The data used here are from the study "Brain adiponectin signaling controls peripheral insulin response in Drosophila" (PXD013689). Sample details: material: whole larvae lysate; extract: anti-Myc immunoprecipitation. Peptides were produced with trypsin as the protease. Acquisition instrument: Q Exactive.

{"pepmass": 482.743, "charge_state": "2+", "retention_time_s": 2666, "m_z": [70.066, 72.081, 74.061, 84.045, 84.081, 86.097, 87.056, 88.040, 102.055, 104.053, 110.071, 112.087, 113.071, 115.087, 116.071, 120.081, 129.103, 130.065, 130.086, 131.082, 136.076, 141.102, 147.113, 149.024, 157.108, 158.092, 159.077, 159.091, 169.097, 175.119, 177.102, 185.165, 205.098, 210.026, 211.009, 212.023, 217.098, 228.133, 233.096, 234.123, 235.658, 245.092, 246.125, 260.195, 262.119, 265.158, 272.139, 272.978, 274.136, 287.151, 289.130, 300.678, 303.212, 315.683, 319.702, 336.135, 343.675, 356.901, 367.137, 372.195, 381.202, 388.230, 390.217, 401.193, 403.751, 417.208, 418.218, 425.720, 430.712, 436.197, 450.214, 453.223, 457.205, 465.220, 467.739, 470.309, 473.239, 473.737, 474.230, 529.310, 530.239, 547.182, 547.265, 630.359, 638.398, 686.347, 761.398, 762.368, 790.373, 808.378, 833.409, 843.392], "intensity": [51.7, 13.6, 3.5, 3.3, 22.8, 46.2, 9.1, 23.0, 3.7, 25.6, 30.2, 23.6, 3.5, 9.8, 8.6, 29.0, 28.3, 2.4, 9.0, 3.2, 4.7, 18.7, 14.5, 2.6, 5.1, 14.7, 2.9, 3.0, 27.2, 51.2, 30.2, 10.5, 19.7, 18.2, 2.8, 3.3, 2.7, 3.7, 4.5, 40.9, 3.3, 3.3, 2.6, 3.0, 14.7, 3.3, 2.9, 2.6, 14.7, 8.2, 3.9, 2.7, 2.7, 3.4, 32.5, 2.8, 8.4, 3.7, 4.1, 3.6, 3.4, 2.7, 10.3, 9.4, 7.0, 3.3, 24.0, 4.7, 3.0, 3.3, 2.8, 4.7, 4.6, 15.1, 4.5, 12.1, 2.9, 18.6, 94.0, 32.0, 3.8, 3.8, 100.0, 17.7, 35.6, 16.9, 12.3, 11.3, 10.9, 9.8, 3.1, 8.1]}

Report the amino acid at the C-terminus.
Arginine [R].

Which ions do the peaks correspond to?
y1 175.119; y4 450.214; y5 547.265; y5 2+ 274.136; y7 2+ 425.720; b2 262.119; b3 418.218; b7 790.373; y1-H2O 157.108; y1-NH3 158.092; y2-NH3 289.130; y4-NH3 2+ 217.098; y5-NH3 530.239; y6-NH3 686.347; y6-NH3 2+ 343.675; y7-NH3 833.409; y7-NH3 2+ 417.208; b2-NH3 245.092; b3-NH3 401.193; a1 87.056; a2 234.123; a7 762.368; precursor-H2O 2+ 473.737; precursor-NH3 2+ 474.230; P immonium 70.066; M immonium 104.053; R-NH3 immonium 112.087; F immonium 120.081

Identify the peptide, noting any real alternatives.
NFRPGSMR
Match probability: 90%